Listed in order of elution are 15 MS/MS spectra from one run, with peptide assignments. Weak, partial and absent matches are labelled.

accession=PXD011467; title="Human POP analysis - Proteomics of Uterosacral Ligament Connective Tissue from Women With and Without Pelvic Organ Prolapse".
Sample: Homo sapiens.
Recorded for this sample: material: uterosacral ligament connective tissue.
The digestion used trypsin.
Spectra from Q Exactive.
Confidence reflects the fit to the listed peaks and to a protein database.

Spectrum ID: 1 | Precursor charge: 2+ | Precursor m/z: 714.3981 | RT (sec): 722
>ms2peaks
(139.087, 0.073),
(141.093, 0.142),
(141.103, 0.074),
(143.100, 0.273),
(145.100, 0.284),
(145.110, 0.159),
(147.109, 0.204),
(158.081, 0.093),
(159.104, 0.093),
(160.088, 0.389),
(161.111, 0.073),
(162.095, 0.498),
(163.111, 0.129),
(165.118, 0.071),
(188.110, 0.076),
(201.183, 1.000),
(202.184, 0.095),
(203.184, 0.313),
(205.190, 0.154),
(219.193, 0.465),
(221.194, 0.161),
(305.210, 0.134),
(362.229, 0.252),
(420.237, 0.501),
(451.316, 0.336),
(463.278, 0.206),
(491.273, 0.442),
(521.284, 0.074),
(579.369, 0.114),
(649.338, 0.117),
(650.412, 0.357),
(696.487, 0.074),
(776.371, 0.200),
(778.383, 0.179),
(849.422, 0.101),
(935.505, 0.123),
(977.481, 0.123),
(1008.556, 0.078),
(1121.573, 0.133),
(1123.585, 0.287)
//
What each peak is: y1 = 451.316, y2 = 579.369, y3 = 650.412, y6 = 1008.556, b1 = 420.237, b2 = 521.284, b3 = 649.338, b4 = 778.383, b5 = 849.422, b6 = 977.481, cleaved tag = 305.210
Candidate sequences:
1. (itraq8)-DTQEAQK(itraq8), confident

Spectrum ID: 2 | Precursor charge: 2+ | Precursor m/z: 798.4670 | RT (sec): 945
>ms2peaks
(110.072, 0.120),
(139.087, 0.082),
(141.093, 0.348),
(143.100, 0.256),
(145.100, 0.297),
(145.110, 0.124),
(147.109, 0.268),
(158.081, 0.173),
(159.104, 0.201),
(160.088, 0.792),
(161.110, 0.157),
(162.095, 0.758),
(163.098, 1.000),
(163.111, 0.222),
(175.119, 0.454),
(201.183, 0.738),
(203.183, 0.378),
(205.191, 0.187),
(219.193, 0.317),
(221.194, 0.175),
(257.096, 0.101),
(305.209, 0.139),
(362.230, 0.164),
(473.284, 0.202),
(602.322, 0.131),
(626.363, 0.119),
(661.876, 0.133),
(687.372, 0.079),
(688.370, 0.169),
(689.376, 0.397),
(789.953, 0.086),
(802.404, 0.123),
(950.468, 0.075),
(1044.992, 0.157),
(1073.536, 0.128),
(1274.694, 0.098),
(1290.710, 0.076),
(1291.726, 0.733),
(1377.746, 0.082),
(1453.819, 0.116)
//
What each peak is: y1 = 175.119, y4 = 473.284, y5 = 602.322, y7 = 802.404, b1 = 362.230, b6++ = 626.363, b7++ = 661.876, p-NH3++ = 789.953
Candidate sequences:
1. (itraq8)-GK(itraq8)AEEQAVR, fairly confident

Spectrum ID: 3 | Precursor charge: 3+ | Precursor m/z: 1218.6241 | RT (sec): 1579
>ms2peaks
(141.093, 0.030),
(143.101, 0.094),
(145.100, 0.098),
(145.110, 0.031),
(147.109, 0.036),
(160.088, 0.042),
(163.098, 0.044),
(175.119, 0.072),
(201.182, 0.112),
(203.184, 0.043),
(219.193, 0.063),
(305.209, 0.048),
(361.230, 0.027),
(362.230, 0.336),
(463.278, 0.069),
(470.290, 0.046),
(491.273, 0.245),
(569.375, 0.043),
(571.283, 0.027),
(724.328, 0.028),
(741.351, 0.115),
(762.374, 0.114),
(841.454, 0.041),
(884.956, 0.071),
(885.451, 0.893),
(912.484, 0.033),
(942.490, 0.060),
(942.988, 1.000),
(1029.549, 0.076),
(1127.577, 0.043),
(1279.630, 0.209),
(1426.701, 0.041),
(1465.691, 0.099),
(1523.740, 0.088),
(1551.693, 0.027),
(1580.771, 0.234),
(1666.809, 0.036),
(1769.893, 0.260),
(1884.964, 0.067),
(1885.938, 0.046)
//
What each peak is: y1 = 175.119, y3++ = 160.088, y9 = 841.454, y10 = 912.484, y13 = 1127.577, b1 = 362.230, b28-H2O++ = 1426.701, cleaved tag = 305.209
Candidate sequences:
1. (itraq8)-GLHGEFGLPGPAGPRGERGPPGESGAAGPTGPIGSR, tentative

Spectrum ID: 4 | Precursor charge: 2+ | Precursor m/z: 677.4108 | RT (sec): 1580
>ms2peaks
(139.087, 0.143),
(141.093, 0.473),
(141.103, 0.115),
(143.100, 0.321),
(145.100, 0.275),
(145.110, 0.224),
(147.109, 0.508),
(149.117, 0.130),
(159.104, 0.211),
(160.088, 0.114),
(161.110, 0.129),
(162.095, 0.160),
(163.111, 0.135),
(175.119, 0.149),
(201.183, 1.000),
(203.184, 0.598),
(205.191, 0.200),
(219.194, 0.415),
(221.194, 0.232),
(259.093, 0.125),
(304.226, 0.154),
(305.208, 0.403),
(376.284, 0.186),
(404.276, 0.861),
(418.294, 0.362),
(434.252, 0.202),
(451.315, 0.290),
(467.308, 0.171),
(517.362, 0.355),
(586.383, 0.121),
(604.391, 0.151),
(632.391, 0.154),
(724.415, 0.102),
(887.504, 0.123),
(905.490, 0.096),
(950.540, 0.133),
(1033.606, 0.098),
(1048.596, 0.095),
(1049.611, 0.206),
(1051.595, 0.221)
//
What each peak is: y1 = 451.315, y6 = 950.540, b1 = 404.276, b2 = 517.362, a1 = 376.284
Candidate sequences:
1. (itraq8)-VLEAGEK(itraq8), tentative

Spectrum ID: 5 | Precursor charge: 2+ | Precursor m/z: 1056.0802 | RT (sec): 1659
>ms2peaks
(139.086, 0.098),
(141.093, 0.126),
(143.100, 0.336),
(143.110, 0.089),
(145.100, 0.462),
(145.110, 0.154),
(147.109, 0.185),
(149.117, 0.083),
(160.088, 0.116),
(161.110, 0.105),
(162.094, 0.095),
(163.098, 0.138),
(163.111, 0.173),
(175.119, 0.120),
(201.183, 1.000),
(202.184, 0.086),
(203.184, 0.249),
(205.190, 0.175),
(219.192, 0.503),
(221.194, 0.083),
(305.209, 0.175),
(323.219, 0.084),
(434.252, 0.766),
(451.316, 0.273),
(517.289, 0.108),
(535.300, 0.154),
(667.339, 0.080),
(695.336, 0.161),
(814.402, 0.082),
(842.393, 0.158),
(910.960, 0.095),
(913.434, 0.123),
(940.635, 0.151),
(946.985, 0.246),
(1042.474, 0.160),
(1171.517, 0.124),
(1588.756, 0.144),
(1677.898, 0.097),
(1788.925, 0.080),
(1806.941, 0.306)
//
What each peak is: y1 = 451.316, y3 = 940.635, y9 = 1677.898, b1 = 434.252, b2 = 535.300, b3 = 695.336, b4 = 842.393, b5 = 913.434, b6 = 1042.474, b7 = 1171.517, b2-H2O = 517.289, a3 = 667.339, a4 = 814.402, cleaved tag = 305.209
Candidate sequences:
1. (itraq8)-ETC(cam)FAEEGK(itraq8)K(itraq8), confident

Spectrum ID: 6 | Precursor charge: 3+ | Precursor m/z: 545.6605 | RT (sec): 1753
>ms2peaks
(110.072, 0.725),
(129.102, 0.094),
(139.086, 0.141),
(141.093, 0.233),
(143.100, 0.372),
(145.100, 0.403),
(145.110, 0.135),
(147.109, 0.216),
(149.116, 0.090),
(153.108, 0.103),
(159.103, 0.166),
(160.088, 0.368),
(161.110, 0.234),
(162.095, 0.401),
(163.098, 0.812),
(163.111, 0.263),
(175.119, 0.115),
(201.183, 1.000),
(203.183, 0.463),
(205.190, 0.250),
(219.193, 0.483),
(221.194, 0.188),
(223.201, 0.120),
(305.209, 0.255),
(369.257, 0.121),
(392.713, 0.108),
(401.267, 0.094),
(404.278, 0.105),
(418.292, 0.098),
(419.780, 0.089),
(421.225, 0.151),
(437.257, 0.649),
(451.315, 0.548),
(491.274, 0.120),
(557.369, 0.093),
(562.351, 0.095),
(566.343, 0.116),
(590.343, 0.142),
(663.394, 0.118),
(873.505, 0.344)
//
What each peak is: y1 = 451.315, y2 = 566.343, y3 = 663.394, b1 = 418.292, b5 = 873.505, b5++ = 437.257, b2-NH3 = 557.369, cleaved tag = 305.209
Candidate sequences:
1. (itraq8)-LRPSDVPDK(itraq8), confident

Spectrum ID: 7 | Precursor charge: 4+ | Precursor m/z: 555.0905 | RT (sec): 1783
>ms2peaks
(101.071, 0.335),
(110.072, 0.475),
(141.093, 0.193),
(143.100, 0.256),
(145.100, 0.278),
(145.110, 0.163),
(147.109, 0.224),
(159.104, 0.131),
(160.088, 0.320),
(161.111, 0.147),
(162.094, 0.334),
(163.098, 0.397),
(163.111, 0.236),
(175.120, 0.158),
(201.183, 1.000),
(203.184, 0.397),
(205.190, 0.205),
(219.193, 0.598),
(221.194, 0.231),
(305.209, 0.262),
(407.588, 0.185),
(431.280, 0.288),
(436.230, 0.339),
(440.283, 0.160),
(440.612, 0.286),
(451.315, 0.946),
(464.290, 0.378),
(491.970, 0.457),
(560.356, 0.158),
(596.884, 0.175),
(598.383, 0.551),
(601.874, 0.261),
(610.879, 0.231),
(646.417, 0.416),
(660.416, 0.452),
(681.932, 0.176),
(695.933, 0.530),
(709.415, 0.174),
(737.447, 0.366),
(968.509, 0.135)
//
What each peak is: y1 = 451.315, y2 = 598.383, b4++ = 560.356, b5++ = 610.879, b5+++ = 407.588, b6++ = 660.416, b6+++ = 440.612, b7++ = 695.933, b7+++ = 464.290, y3-NH3 = 709.415, b5-H2O++ = 601.874, b8-H2O++ = 737.447, Imm-Q = 101.071, cleaved tag = 305.209
Candidate sequences:
1. (itraq8)-K(itraq8)RPETVATQFK(itraq8), confident

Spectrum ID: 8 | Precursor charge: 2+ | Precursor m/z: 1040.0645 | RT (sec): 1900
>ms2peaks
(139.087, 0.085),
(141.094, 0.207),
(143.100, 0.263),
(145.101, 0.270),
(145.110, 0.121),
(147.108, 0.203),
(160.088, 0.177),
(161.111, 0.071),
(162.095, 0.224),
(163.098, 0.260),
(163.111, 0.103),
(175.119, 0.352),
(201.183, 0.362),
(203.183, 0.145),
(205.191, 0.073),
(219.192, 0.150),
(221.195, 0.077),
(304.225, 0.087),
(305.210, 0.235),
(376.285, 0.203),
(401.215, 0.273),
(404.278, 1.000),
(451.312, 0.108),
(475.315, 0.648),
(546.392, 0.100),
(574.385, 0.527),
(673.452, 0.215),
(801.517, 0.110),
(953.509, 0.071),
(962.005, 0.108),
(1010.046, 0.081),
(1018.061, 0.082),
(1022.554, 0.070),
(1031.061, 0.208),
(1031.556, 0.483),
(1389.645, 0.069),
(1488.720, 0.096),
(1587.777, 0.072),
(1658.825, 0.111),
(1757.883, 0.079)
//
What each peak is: y1 = 175.119, y3 = 401.215, b1 = 404.278, b2 = 475.315, b3 = 574.385, b4 = 673.452, b5 = 801.517, y12-NH3 = 1389.645, y13-NH3 = 1488.720, y14-NH3 = 1587.777, y15-NH3 = 1658.825, a1 = 376.285, a3 = 546.392, p-H2O++ = 1031.061, p-NH3++ = 1031.556, cleaved tag = 305.210
Candidate sequences:
1. (itraq8)-VAVVQYSGTGQQRPER, fairly confident

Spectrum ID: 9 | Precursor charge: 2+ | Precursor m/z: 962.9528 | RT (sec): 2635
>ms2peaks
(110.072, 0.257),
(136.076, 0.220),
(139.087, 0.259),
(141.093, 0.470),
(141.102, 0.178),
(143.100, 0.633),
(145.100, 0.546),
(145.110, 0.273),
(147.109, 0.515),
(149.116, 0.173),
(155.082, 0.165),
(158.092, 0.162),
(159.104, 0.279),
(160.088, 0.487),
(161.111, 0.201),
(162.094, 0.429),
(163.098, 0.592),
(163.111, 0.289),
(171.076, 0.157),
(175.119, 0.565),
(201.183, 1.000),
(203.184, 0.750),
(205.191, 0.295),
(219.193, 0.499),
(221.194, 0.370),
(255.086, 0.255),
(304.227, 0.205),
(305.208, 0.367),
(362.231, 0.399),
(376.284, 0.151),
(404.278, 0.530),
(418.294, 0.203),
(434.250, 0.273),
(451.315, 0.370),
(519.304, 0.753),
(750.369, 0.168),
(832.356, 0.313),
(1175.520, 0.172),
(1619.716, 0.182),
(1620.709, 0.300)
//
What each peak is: y1 = 175.119, y10 = 1175.520, b1 = 362.231, b4 = 750.369, y1-NH3 = 158.092
Candidate sequences:
1. (itraq8)-GC(cam)IDVNEC(cam)WASPGR, tentative

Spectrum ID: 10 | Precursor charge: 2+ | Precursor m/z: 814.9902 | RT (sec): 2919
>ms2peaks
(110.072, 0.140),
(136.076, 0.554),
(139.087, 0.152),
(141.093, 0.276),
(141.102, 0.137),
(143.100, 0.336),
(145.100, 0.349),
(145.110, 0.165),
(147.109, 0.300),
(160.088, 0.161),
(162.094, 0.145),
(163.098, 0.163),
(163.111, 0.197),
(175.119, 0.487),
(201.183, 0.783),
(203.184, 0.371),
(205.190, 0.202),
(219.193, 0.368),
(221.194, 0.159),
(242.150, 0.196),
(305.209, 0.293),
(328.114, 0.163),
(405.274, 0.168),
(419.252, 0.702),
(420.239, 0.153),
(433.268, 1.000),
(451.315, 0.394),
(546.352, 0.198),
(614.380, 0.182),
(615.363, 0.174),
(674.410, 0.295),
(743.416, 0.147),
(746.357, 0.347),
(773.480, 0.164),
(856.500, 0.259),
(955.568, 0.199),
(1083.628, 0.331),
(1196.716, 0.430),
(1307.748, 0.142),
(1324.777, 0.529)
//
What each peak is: y1 = 175.119, y5 = 615.363, y6 = 743.416, y7 = 856.500, y8 = 955.568, y9 = 1083.628, y10 = 1196.716, b1 = 433.268, b2 = 546.352, b3 = 674.410, b4 = 773.480, y7-NH3++ = 420.239, a1 = 405.274
Candidate sequences:
1. (itraq8)-QIQVLQAQLQR, confident

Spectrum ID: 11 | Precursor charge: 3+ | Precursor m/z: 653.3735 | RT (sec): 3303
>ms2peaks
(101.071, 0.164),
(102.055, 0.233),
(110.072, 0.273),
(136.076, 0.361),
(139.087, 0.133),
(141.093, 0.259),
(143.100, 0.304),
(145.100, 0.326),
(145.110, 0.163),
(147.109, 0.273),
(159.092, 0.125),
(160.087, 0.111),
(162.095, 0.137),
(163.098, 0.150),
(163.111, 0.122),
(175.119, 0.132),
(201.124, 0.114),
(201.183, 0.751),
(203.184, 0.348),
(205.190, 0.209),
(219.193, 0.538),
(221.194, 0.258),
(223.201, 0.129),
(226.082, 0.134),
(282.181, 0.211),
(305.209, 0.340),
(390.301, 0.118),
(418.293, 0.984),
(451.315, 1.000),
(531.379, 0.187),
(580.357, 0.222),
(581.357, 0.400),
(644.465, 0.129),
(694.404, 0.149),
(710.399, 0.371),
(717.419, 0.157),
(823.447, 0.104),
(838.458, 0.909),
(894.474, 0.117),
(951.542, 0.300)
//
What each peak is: y1 = 451.315, y2 = 580.357, y3 = 694.404, y4 = 823.447, y5 = 894.474, b1 = 418.293, b2 = 581.357, b3 = 710.399, b4 = 838.458, b5 = 951.542, a1 = 390.301, Imm-Q = 101.071, Imm-E = 102.055, Imm-Y = 136.076, cleaved tag = 305.209
Candidate sequences:
1. (itraq8)-LYEQILAENEK(itraq8), confident

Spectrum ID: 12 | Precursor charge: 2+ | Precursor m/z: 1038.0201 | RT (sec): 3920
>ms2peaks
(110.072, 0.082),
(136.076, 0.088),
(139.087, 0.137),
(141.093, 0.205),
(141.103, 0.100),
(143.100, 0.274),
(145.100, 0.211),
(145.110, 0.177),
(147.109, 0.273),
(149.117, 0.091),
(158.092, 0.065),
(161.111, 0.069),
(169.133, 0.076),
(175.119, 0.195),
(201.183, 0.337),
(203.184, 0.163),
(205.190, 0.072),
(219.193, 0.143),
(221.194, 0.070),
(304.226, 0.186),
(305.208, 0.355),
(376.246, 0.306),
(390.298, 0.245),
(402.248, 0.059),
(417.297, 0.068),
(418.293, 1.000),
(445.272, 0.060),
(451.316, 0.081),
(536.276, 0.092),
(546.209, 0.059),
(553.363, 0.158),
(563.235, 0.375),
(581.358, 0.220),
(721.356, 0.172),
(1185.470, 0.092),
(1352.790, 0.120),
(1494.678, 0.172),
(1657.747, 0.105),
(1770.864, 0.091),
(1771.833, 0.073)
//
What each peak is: y1 = 175.119, y4 = 563.235, y9 = 1185.470, y12 = 1494.678, y13 = 1657.747, b1 = 418.293, b2 = 581.358, y1-NH3 = 158.092, y4-NH3 = 546.209, a1 = 390.298, a2 = 553.363, Imm-Y = 136.076
Candidate sequences:
1. (itraq8)-IYPVLGTYWDNC(cam)NR, fairly confident

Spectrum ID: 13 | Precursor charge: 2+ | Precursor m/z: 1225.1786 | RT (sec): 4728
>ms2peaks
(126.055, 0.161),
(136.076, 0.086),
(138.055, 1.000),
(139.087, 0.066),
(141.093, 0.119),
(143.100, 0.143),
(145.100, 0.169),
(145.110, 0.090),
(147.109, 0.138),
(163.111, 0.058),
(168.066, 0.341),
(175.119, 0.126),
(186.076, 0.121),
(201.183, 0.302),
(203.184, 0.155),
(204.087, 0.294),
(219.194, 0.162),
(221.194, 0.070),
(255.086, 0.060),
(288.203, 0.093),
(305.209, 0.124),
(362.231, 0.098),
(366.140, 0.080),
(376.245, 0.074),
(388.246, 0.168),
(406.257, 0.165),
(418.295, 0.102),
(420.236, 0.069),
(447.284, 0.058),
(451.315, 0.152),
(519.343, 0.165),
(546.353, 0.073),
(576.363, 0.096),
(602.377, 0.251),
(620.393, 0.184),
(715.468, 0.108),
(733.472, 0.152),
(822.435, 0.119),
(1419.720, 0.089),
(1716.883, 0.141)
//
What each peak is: y1 = 175.119, y2 = 288.203, y6 = 822.435, y12 = 1419.720, y15 = 1716.883, b1 = 406.257, b2 = 519.343, b3 = 620.393, b4 = 733.472, b3-H2O = 602.377, b4-H2O = 715.468, Imm-Y = 136.076
Candidate sequences:
1. (itraq8)-TLTLPSLPLNSADEIYELR, fairly confident

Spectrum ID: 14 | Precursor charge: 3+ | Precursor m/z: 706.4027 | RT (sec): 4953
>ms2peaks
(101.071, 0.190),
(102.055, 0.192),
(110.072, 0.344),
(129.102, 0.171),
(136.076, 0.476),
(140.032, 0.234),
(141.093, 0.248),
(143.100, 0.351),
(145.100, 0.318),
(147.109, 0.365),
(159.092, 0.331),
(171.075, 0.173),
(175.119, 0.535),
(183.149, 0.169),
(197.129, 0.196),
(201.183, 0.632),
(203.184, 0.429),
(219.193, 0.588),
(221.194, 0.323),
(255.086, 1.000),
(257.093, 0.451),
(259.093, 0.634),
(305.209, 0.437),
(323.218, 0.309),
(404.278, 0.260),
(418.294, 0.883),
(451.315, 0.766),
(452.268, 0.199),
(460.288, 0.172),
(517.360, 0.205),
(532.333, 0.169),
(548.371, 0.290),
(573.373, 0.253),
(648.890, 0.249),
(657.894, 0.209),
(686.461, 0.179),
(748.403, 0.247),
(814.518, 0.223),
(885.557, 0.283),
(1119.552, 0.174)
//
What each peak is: y1 = 175.119, y4 = 460.288, y5 = 573.373, y6 = 686.461, y7 = 814.518, y8 = 885.557, b1 = 418.294, b2 = 532.333, b4 = 748.403, b8 = 1119.552, Imm-Q = 101.071, Imm-E = 102.055
Candidate sequences:
1. (itraq8)-INSENADALAQLLTLAR, confident

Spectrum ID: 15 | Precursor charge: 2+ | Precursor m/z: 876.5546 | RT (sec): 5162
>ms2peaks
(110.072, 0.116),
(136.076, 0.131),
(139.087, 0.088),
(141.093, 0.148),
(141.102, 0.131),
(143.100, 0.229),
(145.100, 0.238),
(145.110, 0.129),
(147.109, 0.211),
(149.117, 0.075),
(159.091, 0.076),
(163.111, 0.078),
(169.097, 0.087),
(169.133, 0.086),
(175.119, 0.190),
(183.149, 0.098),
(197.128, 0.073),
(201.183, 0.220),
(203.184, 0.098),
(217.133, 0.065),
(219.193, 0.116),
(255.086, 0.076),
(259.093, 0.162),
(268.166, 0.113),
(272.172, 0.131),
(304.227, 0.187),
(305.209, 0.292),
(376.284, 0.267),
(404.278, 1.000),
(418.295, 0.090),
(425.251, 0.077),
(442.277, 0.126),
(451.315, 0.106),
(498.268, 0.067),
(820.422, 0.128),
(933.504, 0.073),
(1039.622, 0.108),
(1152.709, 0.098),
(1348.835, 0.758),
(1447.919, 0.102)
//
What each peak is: y1 = 175.119, y4 = 442.277, y10 = 1039.622, y11 = 1152.709, y13 = 1348.835, b1 = 404.278, y4-NH3 = 425.251, a1 = 376.284, int. LPG = 268.166
Candidate sequences:
1. (itraq8)-VPVLGSLLNLPGIR, fairly confident